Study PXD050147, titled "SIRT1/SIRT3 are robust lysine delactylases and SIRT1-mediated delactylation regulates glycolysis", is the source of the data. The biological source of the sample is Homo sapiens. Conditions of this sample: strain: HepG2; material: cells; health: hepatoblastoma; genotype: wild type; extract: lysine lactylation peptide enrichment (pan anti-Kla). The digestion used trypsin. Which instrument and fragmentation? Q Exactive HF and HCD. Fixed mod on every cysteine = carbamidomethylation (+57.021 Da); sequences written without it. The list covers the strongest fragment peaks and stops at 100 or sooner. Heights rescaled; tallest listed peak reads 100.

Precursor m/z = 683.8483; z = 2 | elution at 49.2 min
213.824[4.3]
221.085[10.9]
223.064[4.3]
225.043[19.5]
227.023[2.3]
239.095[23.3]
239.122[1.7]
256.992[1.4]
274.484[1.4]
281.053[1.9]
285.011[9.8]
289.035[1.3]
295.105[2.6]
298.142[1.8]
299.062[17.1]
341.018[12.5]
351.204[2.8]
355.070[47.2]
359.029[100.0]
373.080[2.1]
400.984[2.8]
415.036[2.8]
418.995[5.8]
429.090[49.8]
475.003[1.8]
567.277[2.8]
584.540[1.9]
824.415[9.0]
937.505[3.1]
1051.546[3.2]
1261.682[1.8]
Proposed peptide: ESVNLGK[Lactyl]SEGFK
Probability: 35%
Also possible: another sequence or form (65%)
Measured neutral mass: 1365.682 Da
Ion assignments:
298.142	b3-H2O
351.204	y3
567.277	y5
824.415	y7
937.505	y8
1051.546	y9